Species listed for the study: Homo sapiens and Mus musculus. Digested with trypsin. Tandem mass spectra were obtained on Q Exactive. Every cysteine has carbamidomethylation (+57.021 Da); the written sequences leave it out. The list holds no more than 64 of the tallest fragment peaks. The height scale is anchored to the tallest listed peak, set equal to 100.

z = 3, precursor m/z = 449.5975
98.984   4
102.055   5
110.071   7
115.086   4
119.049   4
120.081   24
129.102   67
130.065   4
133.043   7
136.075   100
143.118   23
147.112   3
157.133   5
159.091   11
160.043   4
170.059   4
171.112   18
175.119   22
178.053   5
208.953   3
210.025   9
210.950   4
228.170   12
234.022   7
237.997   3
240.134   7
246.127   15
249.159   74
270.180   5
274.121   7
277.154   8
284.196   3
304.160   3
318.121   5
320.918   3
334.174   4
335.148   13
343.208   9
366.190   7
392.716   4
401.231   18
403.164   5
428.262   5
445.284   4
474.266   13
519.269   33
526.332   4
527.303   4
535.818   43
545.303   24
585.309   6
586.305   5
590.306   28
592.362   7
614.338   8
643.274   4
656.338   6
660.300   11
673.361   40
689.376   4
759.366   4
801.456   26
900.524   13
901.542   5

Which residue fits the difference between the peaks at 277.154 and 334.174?
The two peaks differ by 57.020; this matches glycine (G), residue mass 57.021.

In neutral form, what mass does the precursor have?
With 1.00728 as the proton mass, (m/z − 1.00728) × 3 = 1345.771 Da.

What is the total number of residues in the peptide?
12 residues long.

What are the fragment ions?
{"175.119": "y1", "304.160": "y2", "474.266": "y4", "545.303": "y5", "673.361": "y6", "801.456": "y7", "401.231": "y7^2", "900.524": "y8", "535.818": "y10^2", "592.362": "y11^2", "277.154": "b2", "334.174": "b3", "656.338": "y6-NH3", "392.716": "y7-NH3^2", "428.262": "b8-H2O^2", "249.159": "a2", "143.118": "IG-CO internal", "171.112": "IG internal", "228.170": "VK internal", "270.180": "GIV internal", "284.196": "IGI internal", "102.055": "E immonium", "136.075": "Y immonium"}

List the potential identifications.
#1 YIGIVKQAGLER | very strong

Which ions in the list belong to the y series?
y1, y2, y4, y5, y6, y7, y8, y10 and y11.

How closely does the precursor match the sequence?
A theoretical m/z of 449.5979 puts the error at -0.8 ppm.

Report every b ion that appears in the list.
b2 and b3.